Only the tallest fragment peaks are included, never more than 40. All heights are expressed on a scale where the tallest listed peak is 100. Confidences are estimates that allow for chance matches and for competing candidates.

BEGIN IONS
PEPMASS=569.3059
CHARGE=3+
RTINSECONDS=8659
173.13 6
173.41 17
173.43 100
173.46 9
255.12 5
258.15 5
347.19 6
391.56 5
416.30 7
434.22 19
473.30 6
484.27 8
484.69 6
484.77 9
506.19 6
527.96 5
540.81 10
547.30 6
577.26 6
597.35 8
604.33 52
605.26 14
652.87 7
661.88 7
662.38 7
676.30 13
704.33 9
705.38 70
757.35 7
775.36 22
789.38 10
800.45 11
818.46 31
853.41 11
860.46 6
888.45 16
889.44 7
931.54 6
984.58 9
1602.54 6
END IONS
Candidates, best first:
  VGGDEFVALLTGISAEK [99%]
Modified residues: none
Molecular formula: C76H124N18O26
Precursor error: +1.4 ppm
Share of listed intensity explained: 50%
Bonds covered: 8 of 16
Protein's organism: Enterocloster hominis
Observed mass: 1704.896 Da
Order taken from the database: V1-F6, G12-I13, A15-K17
Fragment ions: y2-H2O = 258.15 | y3 = 347.19 | y4 = 434.22 | a6 = 577.26 | y6 = 604.33 | b6 = 605.26 | b7 = 704.33 | y7 = 705.38 | b8-H2O = 757.35 | b8 = 775.36 | y8-H2O = 800.45 | y8 = 818.46 | b9 = 888.45 | y9 = 931.54 | y10-H2O = 984.58

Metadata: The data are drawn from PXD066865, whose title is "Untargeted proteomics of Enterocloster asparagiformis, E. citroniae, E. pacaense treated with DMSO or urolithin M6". Recorded for this sample: material: cell lysate; treatment: vehicle (DMSO); time: 4 h. enzyme=trypsin. Note that the instrument was Orbitrap Fusion.